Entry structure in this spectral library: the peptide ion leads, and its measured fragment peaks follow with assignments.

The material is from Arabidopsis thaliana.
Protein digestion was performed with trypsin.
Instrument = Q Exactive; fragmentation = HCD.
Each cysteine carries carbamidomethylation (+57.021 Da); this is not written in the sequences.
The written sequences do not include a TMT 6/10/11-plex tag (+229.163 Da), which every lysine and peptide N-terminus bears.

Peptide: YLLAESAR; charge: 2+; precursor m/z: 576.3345
110.071	3	?
110.501	3	?
110.613	3	?
115.086	2	?
116.070	3	?
133.043	2	?
136.075	4	Imm-Y
158.092	19	y(1)-NH3+
159.076	4	int SA
173.149	2	?
173.444	4	?
173.463	5	?
175.119	52	y(1)+
176.160	3	?
186.152	3	?
188.159	5	?
201.087	2	int AE
229.129	10	y(2)-NH3+
230.170	53	whole tag
246.157	4	y(2)+
248.182	5	?
270.109	4	int AES-H2O
288.119	2	int AES
298.150	3	?
316.161	10	y(3)-NH3+
333.187	32	y(3)+
365.238	15	a(1)+
376.275	4	?
393.233	32	b(1)+
444.757	3	?
445.204	3	y(4)-NH3+
462.231	3	y(4)+
478.323	5	a(2)+
505.320	3	?
506.316	36	b(2)+
516.242	3	y(5)-NH3+
531.336	5	?
533.264	13	y(5)+
537.286	2	?
555.319	4	?
561.326	3	?
567.326	9	prec-H2O++
590.320	3	?
591.409	3	a(3)+
619.401	42	b(3)+
630.401	4	?
646.350	18	y(6)+
677.358	9	?
689.438	3	?
690.438	41	b(4)+
759.437	35	y(7)+
791.479	8	?
818.484	3	?
819.480	42	b(5)+
878.515	4	a(6)+
888.505	9	b(6)-H2O+
906.512	21	b(6)+
922.496	25	?
924.513	2	?
959.536	5	b(7)-H2O+
976.516	6	?
977.527	12	?
993.535	43	?
994.536	100	?
Estimated confidence: 0.99

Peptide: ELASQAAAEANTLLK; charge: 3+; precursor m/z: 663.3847
120.079	9	?
136.074	8	?
143.080	5	int AA
173.445	13	?
173.464	10	?
175.118	7	?
198.086	10	int SQ-H2O
201.086	18	int AE
216.098	13	int SQ
230.170	26	whole tag
272.121	6	int AAE
315.686	7	?
370.709	36	?
376.275	80	y(1)+
379.714	30	?
415.234	77	?
418.245	5	?
420.771	8	?
434.768	6	?
447.311	12	?
450.753	43	?
472.292	10	b(2)+
477.316	17	?
486.272	15	?
489.359	100	y(2)+
491.310	9	?
494.272	28	?
543.332	29	b(3)+
602.445	47	y(3)+
612.351	10	b(4)-H2O+
630.373	15	b(4)+
657.409	8	?
684.847	9	?
693.858	7	?
694.353	13	?
703.488	20	y(4)+
713.901	9	?
717.439	6	?
740.407	7	b(5)-H2O+
758.426	42	b(5)+
770.445	7	?
789.471	12	?
800.507	13	y(5)-NH3+
801.492	8	?
817.536	34	y(5)+
829.461	49	b(6)+
832.476	32	?
870.552	7	y(6)-H2O+
871.541	10	y(6)-NH3+
872.533	8	?
888.577	15	y(6)+
900.496	51	b(7)+
902.524	8	?
971.535	27	b(8)+
988.549	6	?
1009.453	9	?
1017.612	8	y(7)+
1071.616	8	y(8)-NH3+
1100.568	27	b(9)+
1167.615	6	?
1168.614	12	?
1169.595	12	?
1170.619	10	?
1171.614	20	b(10)+
Estimated confidence: 0.99

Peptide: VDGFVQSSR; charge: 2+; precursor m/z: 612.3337
110.071	7	?
120.080	5	Imm-F
136.074	6	?
158.092	16	y(1)-NH3+
173.453	11	?
175.119	50	y(1)+
188.159	7	?
230.170	79	whole tag
245.124	9	y(2)-NH3+
248.180	37	?
262.149	5	y(2)+
301.243	20	a(1)+
320.122	5	int DGF
329.238	23	b(1)+
330.237	5	?
332.157	10	y(3)-NH3+
349.181	7	y(3)+
357.066	6	?
374.216	5	?
376.274	15	?
444.265	45	b(2)+
460.212	6	y(4)-NH3+
473.325	6	?
477.242	5	y(4)+
487.298	5	?
496.270	5	?
501.287	15	b(3)+
534.281	7	?
535.303	5	?
579.853	14	?
581.300	5	?
591.317	9	?
597.326	7	?
600.351	5	?
603.328	35	prec-H2O++
620.356	17	a(4)+
648.355	60	b(4)+
706.383	5	?
715.389	5	?
719.436	8	?
747.425	44	b(5)+
755.393	5	?
762.393	6	y(7)-H2O+
763.084	5	?
763.421	9	?
764.441	6	?
780.400	93	y(7)+
794.436	10	?
838.950	7	?
839.462	16	?
875.480	27	b(6)+
895.427	44	y(8)+
962.520	9	b(7)+
963.510	6	?
994.500	16	?
995.488	13	?
1031.520	5	?
1032.517	6	b(8)-NH3+
1048.516	10	?
1049.521	20	?
1052.501	5	?
1064.568	7	?
1065.533	42	?
1066.531	100	?
Estimated confidence: 0.99

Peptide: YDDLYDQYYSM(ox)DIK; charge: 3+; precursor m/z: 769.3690
119.048	2	?
133.060	6	?
136.076	100	Imm-Y
154.049	3	?
171.076	3	?
173.451	11	?
230.170	13	whole tag
235.074	5	int SM(ox)
244.093	11	int DQ
251.103	3	int YS
263.068	3	int M(ox)D
279.097	12	int YD
299.137	3	?
350.100	6	int SM(ox)D
362.134	2	?
375.269	2	?
376.215	2	y(4)++
376.275	48	y(1)+
387.730	3	?
393.234	3	b(1)+
394.247	3	?
407.155	4	int YDQ
450.222	4	?
489.359	37	y(2)+
490.371	7	?
507.735	2	?
508.255	7	b(2)+
513.169	2	?
604.387	38	y(3)+
622.290	2	?
623.286	44	b(3)+
653.295	3	?
687.423	12	y(4)-CH4SO+
688.887	2	?
708.372	3	a(4)+
735.372	3	?
736.371	70	b(4)+
749.051	3	?
751.433	8	?
756.444	5	?
774.454	35	y(5)-CH4SO+
817.478	4	?
820.451	3	?
838.450	22	y(5)+
871.440	5	a(5)+
899.435	32	b(5)+
916.535	3	?
919.509	3	?
937.521	20	y(6)-CH4SO+
939.511	2	?
1001.516	9	y(6)+
1013.456	3	?
1014.460	46	b(6)+
1031.494	6	?
1032.471	2	?
1074.607	7	?
1100.583	4	y(7)-CH4SO+
1114.537	8	?
1141.518	2	?
1142.520	50	b(7)+
1145.518	2	?
1261.569	2	?
1277.598	6	?
1305.579	13	b(8)+
Estimated confidence: 0.99